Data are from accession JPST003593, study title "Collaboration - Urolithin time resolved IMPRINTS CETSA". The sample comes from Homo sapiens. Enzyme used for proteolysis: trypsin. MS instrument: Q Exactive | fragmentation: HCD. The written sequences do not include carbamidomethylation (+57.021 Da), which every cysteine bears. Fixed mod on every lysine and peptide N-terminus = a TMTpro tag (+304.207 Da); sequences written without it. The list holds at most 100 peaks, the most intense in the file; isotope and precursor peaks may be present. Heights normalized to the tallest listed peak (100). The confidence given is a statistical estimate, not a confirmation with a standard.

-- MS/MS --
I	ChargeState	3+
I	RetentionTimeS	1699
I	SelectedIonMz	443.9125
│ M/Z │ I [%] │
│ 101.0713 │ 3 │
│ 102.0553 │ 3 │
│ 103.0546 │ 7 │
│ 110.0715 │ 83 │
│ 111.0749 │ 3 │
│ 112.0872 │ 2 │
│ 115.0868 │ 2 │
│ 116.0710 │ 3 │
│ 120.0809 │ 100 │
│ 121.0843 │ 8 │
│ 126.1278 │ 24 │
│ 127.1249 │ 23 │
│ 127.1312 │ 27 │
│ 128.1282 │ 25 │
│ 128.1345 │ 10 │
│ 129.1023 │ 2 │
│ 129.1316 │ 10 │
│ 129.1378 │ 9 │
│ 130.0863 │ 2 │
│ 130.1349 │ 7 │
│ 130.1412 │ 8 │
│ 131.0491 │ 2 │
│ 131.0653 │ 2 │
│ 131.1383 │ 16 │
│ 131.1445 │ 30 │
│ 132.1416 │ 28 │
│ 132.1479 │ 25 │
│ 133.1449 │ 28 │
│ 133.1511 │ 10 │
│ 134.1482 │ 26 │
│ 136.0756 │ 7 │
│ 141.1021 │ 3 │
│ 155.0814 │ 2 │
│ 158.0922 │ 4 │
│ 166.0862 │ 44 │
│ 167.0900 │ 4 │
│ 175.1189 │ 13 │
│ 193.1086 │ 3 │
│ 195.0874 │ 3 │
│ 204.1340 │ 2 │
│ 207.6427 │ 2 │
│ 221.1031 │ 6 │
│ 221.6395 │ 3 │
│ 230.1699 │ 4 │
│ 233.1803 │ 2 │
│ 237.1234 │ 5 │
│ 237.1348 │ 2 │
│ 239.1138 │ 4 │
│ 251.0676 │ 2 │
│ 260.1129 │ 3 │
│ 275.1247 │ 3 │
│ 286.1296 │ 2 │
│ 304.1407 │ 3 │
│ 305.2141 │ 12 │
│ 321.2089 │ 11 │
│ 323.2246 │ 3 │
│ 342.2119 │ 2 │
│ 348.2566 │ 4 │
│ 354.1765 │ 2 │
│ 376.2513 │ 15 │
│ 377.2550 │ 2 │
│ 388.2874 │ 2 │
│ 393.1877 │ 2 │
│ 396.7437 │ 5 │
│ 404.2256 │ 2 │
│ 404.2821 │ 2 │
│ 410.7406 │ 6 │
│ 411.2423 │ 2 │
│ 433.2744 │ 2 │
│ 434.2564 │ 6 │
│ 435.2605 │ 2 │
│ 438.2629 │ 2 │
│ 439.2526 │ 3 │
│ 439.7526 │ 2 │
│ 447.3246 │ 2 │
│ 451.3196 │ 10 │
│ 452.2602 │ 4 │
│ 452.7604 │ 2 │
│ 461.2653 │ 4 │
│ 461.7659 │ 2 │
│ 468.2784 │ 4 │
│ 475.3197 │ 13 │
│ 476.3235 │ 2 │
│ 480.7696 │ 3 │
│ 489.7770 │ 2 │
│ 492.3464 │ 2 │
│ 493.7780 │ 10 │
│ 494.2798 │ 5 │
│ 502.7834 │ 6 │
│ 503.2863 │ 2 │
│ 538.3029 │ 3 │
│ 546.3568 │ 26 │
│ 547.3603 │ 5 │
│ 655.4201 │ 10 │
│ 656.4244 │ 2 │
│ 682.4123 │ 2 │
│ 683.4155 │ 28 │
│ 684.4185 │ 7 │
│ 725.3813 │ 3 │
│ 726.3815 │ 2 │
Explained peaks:
- 166.0862: y1
- 237.1234: y2
- 376.2513: b1
- 475.3197: b2
- 546.3568: b3
- 683.4155: b4
- 342.2119: b4 2+
- 410.7406: b5 2+
- 461.2653: b6 2+
- 452.2602: b6-H2O 2+
- 502.7834: b7-H2O 2+
- 538.3029: b8-H2O 2+
- 348.2566: a1
- 447.3246: a2
- 655.4201: a4
- 221.1031: internal HT-H2O
- 239.1138: internal HT
- 275.1247: internal HH
- 110.0715: H immonium
- 120.0809: F immonium
- 305.2141: cleaved tag
- 126.1278: reporter ion
- 127.1249: reporter ion
- 127.1312: reporter ion
- 128.1282: reporter ion
- 128.1345: reporter ion
- 129.1316: reporter ion
- 129.1378: reporter ion
- 130.1349: reporter ion
- 130.1412: reporter ion
- 131.1383: reporter ion
- 131.1445: reporter ion
- 132.1416: reporter ion
- 132.1479: reporter ion
- 133.1449: reporter ion
- 133.1511: reporter ion
- 134.1482: reporter ion
- 111.0749: H immonium 13C
- 121.0843: F immonium 13C
- 167.0900: y1 13C
- 377.2550: b1 13C
- 411.2423: b5 2+ 13C
- 452.7604: b6-H2O 2+ 13C
- 461.7659: b6 2+ 13C
- 476.3235: b2 13C
- 503.2863: b7-H2O 2+ 13C
- 547.3603: b3 13C
- 656.4244: a4 13C
- 684.4185: b4 13C
Best match: AVAHHTTAAF
P(correct): 0.99
Other contenders: none in contention
Modified residues: only the fixed ones | Calculated mass: 1328.7162 Da | Explained intensity: 81% | Bond coverage: 8 of 9 | Neutral mass: 1328.716 Da | Termini: one end was not made by the enzyme | Order not fixed by the main ion series: T7-A8